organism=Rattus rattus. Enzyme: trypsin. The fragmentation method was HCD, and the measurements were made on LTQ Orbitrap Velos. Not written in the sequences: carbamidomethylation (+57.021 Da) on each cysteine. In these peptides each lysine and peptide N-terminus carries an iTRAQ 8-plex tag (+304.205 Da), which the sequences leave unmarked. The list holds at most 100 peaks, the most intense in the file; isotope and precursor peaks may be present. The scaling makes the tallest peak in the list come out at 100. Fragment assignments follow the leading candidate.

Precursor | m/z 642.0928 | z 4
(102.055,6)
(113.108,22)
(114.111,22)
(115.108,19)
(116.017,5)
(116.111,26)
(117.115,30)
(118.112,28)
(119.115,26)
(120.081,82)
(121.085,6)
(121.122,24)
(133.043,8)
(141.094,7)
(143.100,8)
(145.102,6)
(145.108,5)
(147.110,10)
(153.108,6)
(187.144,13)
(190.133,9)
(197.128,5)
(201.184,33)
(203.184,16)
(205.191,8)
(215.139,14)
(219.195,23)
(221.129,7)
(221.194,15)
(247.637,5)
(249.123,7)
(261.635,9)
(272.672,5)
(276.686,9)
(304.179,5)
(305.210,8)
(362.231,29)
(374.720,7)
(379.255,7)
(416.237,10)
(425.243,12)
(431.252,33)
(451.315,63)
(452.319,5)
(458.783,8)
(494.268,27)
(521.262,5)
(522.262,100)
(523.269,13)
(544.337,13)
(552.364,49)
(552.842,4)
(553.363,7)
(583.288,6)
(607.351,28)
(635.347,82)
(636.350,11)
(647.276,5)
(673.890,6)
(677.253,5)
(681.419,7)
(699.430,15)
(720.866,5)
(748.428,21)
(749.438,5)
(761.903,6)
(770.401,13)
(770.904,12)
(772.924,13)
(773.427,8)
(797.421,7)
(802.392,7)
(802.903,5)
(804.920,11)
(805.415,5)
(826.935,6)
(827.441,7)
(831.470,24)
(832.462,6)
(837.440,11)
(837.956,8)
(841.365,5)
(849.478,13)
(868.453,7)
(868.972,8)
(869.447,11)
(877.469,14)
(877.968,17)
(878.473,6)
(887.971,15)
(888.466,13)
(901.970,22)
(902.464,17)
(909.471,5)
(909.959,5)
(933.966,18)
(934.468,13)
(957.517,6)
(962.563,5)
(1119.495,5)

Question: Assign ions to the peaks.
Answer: 451.315 [y1 +K]; 552.364 [y2 +T]; 276.686 [y2++]; 699.430 [y3 +F]; 957.517 [y5 +EE]; 802.392 [y10++]; 909.471 [y12++ +TL]; 362.231 [b1 +G]; 522.262 [b2 +C]; 635.347 [b3 +I]; 748.428 [b4 +L]; 849.478 [b5 +T]; 962.563 [b6 +L]; 673.890 [b9++ +VER]; 804.920 [b11++ +M(+15.99)D]; 869.447 [b12++ +E]; 933.966 [b13++ +E]; 681.419 [y3-H2O]; 770.401 [y10-CH4SO++]; 877.469 [y12-CH4SO++]; 831.470 [b5-H2O]; 494.268 [a2]; 607.351 [a3]; 187.144 [internal-LT-CO]; 197.128 [internal-LT-H2O]; 215.139 [internal-LT]; 221.129 [internal-FT-CO]; 249.123 [internal-FT]; 102.055 [imm. E]; 133.043 [imm. C(cam)]; 305.210 [cleaved tag]; 113.108 [tag reporter]; 114.111 [tag reporter]; 115.108 [tag reporter]; 116.111 [tag reporter]; 117.115 [tag reporter]; 118.112 [tag reporter]; 119.115 [tag reporter]; 121.122 [tag reporter]; 452.319 [y1 isotope]; 523.269 [b2 isotope]; 553.363 [y2 isotope]; 636.350 [b3 isotope]; 749.438 [b4 isotope]; 770.904 [y10-CH4SO++ isotope]; 802.903 [y10++ isotope]; 805.415 [b11++ isotope]; 832.462 [b5-H2O isotope]; 877.968 [y12-CH4SO++ isotope]; 878.473 [y12-CH4SO++ 2nd isotope]; 909.959 [y12++ isotope]; 934.468 [b13++ isotope]

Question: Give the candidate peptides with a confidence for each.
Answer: GCILTLVERM(+15.99)DEEFTK, near certain

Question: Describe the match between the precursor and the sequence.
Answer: Using the theoretical m/z of 642.0933, one obtains an error of -0.7 ppm.

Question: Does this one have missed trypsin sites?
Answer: Yes; the enzyme missed 1, after R9.